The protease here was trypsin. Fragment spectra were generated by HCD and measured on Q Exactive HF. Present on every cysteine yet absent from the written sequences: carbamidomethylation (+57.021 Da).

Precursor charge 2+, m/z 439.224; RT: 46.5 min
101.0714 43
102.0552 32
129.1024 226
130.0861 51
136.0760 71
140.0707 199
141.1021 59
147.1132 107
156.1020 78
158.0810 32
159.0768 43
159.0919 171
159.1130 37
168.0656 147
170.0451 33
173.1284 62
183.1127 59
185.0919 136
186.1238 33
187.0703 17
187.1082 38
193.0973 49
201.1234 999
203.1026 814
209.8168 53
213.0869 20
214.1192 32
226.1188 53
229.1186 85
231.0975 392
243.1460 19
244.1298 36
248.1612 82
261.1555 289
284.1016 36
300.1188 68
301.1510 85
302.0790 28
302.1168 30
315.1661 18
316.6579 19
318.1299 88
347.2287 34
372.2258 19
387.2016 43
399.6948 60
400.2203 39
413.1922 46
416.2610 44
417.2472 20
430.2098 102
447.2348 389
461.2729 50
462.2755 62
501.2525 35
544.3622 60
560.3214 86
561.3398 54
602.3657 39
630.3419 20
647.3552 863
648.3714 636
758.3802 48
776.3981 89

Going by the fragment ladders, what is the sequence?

For the precursor at m/z 439.224 in charge state 2+, the neutral mass is 876.433 Da.

y series, read from the C-terminus, beginning at water plus a proton (19.018):
y1 147.1132: +128.0954 = K
y2 261.1555: +114.0423 = N
y3 447.2348: +186.0793 = W
y4 560.3214: +113.0866 = L/I
y5 647.3552: +87.0338 = S
y6 776.3981: +129.0429 = E
Mass difference, last y ion to MH+: 101.04 = T

b ladder, read from the N-terminal end, beginning with a proton (1.007):
b2 231.0975: +230.0902 = a gap that fits E + T, or M + V (order open)
b3 318.1299: +87.0324 = S

Matched peptide: TESIWNK. Calculated mass: 876.434 Da. Caveat: nothing in these steps tells L from I.

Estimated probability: 0.99
Peak annotations: y1 +K 147.1132, y2 +N 261.1555, y3 +W 447.2348, y4 +I 560.3214, y5 +S 647.3552, y6 +E 776.3981, b2 +TE 231.0975, b3 +S 318.1299, y1-H2O 129.1024, y1-NH3 130.0861, y2-H2O 243.1460, y2-NH3 244.1298, y3-NH3 430.2098, y6-H2O 758.3802, b2-H2O 213.0869, b3-H2O 300.1188, a2 203.1026, int. SI-CO 173.1284, int. SI-H2O 183.1127, int. SI 201.1234, int. SIW 387.2016, imm. E 102.0552, imm. W 159.0919